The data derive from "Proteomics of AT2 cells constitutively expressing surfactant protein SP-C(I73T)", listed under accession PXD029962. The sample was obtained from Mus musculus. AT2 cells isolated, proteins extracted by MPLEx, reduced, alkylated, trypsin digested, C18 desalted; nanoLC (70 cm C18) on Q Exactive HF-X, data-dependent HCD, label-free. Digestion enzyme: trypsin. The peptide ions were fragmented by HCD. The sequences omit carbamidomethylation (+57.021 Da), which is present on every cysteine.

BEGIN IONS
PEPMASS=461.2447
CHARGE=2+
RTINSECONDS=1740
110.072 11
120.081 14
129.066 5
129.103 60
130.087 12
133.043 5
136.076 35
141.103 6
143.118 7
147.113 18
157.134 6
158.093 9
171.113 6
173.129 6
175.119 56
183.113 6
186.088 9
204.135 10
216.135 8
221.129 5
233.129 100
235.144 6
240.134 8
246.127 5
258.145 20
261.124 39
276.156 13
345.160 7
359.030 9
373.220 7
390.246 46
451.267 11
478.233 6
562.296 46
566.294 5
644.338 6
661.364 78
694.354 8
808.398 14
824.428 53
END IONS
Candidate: PYVGDSKR (confidence 0.99)
Matched intensity: 62%
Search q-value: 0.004
Organism: Mus musculus
Observed mass: 920.475 Da
Termini: one end was not made by the enzyme
Fragment ions: 136.076: imm. Y, 158.093: y(1)-NH3, 175.119: y(1), 216.135: internal SK, 233.129: a(2), 261.124: b(2), 373.220: y(3)-NH3, 390.246: y(3), 562.296: y(5), 644.338: y(6)-NH3, 661.364: y(6), 824.428: y(7)